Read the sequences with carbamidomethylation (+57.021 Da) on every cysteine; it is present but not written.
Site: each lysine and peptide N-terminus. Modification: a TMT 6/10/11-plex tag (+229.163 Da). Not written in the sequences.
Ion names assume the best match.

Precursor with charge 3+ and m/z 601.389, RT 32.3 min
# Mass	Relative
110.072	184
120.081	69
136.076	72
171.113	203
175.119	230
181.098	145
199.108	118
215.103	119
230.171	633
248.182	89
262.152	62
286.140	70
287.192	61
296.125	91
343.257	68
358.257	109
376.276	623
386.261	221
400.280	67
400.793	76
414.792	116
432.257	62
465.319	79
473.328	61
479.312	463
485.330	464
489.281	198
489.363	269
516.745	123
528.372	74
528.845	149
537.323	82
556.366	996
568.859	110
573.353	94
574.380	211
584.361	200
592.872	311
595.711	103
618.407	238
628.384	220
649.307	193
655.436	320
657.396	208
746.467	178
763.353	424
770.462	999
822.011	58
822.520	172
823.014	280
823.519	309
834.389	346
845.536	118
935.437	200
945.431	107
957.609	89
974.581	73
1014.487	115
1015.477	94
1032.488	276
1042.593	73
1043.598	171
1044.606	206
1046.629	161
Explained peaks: 376.28 [y1] | 489.36 [y2] | 618.41 [y3] | 746.47 [y4] | 845.54 [y5] | 974.58 [y6] | 414.79 [b4++] | 957.61 [b5] | 479.31 [b5++] | 528.85 [b6++] | 592.87 [b7++] | 657.40 [b8++] | 584.36 [b7-NH3++] | 595.71 [parent-NH3+++] | 230.17 [whole tag]
Match: KAGIEVQEIK
Confidence in the match: 90%
Could also be: nothing close
PTMs: only the fixed ones
Calculated monoisotopic mass: 1801.1282 Da
Matched intensity: 29%
Organism: Rattus norvegicus
Order not fixed by the main ion series: K1-I4

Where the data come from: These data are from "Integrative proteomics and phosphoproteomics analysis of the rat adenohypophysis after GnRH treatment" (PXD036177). Derived from Rattus norvegicus. Sample details: material: adenohypophysis; multiplexed conditions: negative control and GnRH (gonadorelin) treated. The proteins underwent trypsin digestion. Instrument = Q Exactive HF; fragmentation = HCD.